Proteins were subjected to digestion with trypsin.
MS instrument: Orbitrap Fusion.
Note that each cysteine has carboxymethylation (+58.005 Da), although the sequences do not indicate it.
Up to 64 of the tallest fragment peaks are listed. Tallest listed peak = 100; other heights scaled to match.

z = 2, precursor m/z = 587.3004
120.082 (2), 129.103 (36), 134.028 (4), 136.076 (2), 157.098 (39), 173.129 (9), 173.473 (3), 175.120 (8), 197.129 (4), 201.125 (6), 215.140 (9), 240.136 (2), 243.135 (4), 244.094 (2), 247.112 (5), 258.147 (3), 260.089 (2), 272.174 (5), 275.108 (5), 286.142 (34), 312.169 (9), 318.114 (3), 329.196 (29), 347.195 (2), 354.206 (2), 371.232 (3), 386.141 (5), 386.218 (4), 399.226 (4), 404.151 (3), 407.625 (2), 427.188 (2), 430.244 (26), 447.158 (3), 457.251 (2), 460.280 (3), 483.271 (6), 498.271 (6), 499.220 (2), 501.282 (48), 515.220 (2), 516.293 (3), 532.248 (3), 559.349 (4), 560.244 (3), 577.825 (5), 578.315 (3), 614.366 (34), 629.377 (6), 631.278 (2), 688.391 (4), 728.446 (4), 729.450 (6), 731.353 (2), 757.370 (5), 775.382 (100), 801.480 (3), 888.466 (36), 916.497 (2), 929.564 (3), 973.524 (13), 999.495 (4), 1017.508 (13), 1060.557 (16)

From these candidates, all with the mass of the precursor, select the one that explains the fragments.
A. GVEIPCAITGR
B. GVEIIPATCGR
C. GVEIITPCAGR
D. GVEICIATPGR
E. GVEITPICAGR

The answer is D. b and y ions with a match: 8 for A, 8 for B, 8 for C, 13 for D and 8 for E.

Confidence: 0.99
Fragment matches: {"175.12": "y1", "329.20": "y3", "430.24": "y4", "501.28": "y5", "614.37": "y6", "775.38": "y7", "888.47": "y8", "1017.51": "y9", "157.10": "b2", "286.14": "b3", "399.23": "b4", "560.24": "b5", "999.50": "b10", "312.17": "y3-17", "483.27": "y5-18", "757.37": "y7-18", "129.10": "a2", "258.15": "a3", "371.23": "a4", "532.25": "a5", "215.14": "internal EI-28", "243.14": "internal EI", "247.11": "internal IC-28", "275.11": "internal IC", "386.14": "internal EIC-18", "404.15": "internal EIC"}
Further peaks fit a co-eluting peptide: ISGDLEVLAEK (2+, m/z 587.32): b2 201.13, y3 347.20, y4 460.28, y5 559.35, y6 688.39, y7 801.48, y9 973.52, y10 1060.56